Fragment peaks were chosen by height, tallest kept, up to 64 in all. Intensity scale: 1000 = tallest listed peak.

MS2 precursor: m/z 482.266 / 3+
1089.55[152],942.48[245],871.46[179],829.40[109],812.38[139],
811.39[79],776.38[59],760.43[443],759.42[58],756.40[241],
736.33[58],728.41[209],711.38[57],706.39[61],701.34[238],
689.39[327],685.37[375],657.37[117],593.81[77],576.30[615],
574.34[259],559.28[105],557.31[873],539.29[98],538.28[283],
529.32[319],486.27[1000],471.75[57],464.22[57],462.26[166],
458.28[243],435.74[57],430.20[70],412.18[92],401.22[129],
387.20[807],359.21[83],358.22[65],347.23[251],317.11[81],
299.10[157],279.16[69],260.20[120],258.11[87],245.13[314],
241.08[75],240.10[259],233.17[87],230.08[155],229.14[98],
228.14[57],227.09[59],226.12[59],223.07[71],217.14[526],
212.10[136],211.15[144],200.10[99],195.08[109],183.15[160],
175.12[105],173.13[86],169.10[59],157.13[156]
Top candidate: RTEVAQAINDSLK
Probability correct: 0.99
Mods: none
Molecular formula: C60H105N19O22
Calculated mass: 1443.7682 Da
Matched intensity: 60%
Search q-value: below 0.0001
From protein: 3DE-3beta-reductase (101735876, A0A1B2G267)
Protein positions: 116-128
Species: Bombyx mori
Residues the ladder does not order: R1-E3, L12-K13
Peaks accounted for:
1089.55[152] = unknown,942.48[245] = unknown,871.46[179] = y8-17,829.40[109] = unknown,812.38[139] = unknown,
811.39[79] = unknown,776.38[59] = unknown,760.43[443] = y7,759.42[58] = unknown,756.40[241] = b7,
736.33[58] = unknown,728.41[209] = a7,711.38[57] = unknown,706.39[61] = unknown,701.34[238] = unknown,
689.39[327] = y6,685.37[375] = b6,657.37[117] = a6,593.81[77] = unknown,576.30[615] = y5,
574.34[259] = unknown,559.28[105] = y5-17,557.31[873] = b5,539.29[98] = unknown,538.28[283] = unknown,
529.32[319] = a5,486.27[1000] = b4,471.75[57] = y9-17^2,464.22[57] = unknown,462.26[166] = y4,
458.28[243] = a4,435.74[57] = y8-18^2,430.20[70] = int. INDS,412.18[92] = unknown,401.22[129] = unknown,
387.20[807] = b3,359.21[83] = a3,358.22[65] = unknown,347.23[251] = y3,317.11[81] = int. NDS,
299.10[157] = int. NDS-18,279.16[69] = b5^2,260.20[120] = y2,258.11[87] = unknown,245.13[314] = unknown,
241.08[75] = unknown,240.10[259] = unknown,233.17[87] = unknown,230.08[155] = int. ND,229.14[98] = unknown,
228.14[57] = int. IN,227.09[59] = unknown,226.12[59] = unknown,223.07[71] = unknown,217.14[526] = unknown,
212.10[136] = unknown,211.15[144] = unknown,200.10[99] = int. AQ,195.08[109] = unknown,183.15[160] = unknown,
175.12[105] = unknown,173.13[86] = unknown,169.10[59] = unknown,157.13[156] = unknown

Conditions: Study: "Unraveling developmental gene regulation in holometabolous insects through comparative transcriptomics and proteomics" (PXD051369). Taxonomy: Bombyx mori. Recorded for this sample: material: whole animal; time: egg, freshly laid (white); stage: egg. The protease here was trypsin. MS/MS on Orbitrap Exploris 480, fragmentation by HCD.